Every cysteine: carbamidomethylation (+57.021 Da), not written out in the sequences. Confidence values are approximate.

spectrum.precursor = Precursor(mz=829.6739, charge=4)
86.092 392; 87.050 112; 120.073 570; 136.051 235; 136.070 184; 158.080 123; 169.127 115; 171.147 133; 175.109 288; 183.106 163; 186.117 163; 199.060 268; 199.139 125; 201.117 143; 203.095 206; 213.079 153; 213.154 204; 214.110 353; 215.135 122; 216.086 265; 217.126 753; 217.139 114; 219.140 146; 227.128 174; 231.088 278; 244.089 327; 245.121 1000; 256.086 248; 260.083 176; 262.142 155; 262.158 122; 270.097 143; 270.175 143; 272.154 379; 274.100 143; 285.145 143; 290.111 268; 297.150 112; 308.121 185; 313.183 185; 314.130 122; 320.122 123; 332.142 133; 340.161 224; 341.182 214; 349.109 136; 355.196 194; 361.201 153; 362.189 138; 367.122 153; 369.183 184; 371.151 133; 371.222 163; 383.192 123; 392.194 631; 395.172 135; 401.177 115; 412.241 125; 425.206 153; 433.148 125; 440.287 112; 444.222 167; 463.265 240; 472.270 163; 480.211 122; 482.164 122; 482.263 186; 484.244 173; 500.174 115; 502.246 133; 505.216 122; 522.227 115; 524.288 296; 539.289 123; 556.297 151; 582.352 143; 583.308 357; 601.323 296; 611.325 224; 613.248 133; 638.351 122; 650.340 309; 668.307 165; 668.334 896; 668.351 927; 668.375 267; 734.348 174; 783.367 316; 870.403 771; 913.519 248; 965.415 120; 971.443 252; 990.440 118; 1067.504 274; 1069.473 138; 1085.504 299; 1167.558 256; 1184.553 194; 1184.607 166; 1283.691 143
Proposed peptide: TETGLVVNVPFFVNEGDTLVVNTSDGSYVSR
How sure: 90%
Lower-ranked matches: nothing close
Calculated mass: 3314.6307 Da
Precursor mass error: +10.8 ppm
Backbone bonds with an ion: 11 of 30
From protein: Elongation factor P (efp, P49778)
Position in protein: 154-184
Organism: Bacillus subtilis
Measured neutral mass: 3314.666 Da
Order taken from the database: T1-T3, G4-L5, V7-V20, Y28-R31
Annotated peaks:
245.12,y_2-NH3
297.15,y_5-H2O++
314.13,b_3-H2O
332.14,b_3
371.15,b_4-H2O
484.24,b_5-H2O
502.25,b_5
524.29,y_4
583.31,b_6-H2O
601.32,b_6
611.33,y_5
668.33,y_6
783.37,y_7
870.40,y_8
971.44,y_9
1085.50,y_10
1184.55,y_11

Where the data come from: This sample is of Bacillus subtilis origin. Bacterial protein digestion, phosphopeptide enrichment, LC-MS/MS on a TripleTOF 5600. The sample: extract: phosphopeptide enrichment. enzyme=trypsin. Instrument of acquisition: TripleTOF 5600.